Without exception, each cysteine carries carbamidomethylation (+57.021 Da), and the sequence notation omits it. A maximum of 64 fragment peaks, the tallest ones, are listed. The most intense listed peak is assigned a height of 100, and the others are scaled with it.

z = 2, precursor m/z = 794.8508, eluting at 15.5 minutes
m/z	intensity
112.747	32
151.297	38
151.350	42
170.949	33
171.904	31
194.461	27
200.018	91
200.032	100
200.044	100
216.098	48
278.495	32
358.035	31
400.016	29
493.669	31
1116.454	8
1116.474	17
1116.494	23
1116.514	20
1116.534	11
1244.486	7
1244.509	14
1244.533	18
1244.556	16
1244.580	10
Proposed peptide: TNEQSYTCNTDKK
Est. probability: 90%
Theoretical neutral mass: 1587.6835 Da
Backbone bonds with an ion: 3 of 12
Observed mass: 1587.687 Da
Order not shown by the fragments: T1-N2, S5-K13
Peak identities: 216.098 b2+, 1116.494 y9+, 1244.556 y10+

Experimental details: The sample: organism: Treponema phagedenis; material: cell pellet. Proteins were subjected to digestion with trypsin. Acquired on Q Exactive.